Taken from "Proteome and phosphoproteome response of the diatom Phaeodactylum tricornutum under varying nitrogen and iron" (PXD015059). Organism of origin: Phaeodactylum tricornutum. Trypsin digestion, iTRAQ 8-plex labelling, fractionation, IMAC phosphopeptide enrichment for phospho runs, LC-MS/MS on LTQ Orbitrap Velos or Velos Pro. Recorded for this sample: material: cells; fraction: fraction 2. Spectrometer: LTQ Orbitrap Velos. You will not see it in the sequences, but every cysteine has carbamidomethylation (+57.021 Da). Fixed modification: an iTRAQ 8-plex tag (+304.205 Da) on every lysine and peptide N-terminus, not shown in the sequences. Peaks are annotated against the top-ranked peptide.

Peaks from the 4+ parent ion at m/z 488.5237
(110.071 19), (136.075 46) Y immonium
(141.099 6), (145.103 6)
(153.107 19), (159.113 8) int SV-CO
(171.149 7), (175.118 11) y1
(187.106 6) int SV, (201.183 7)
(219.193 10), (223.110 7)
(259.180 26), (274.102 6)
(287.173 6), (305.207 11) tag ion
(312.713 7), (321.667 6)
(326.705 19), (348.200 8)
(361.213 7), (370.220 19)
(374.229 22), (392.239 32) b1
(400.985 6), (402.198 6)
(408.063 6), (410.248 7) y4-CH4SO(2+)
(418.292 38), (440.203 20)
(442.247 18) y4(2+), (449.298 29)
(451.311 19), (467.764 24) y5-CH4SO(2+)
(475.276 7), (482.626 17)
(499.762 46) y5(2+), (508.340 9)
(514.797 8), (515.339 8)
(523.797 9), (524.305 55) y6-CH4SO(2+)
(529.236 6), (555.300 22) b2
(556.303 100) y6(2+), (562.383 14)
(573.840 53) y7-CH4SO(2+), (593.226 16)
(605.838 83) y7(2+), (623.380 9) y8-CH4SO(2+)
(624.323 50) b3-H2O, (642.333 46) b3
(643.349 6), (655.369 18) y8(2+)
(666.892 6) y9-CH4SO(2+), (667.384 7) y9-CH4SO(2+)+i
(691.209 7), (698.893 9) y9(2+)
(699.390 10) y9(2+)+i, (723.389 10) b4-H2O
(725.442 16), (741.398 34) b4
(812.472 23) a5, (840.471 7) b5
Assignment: SYSVVLDEM(ox)KR
Conf.: 99%
Monoisotopic mass: 1950.0706 Da; Intensity explained: 62%; Bond coverage: 8 of 10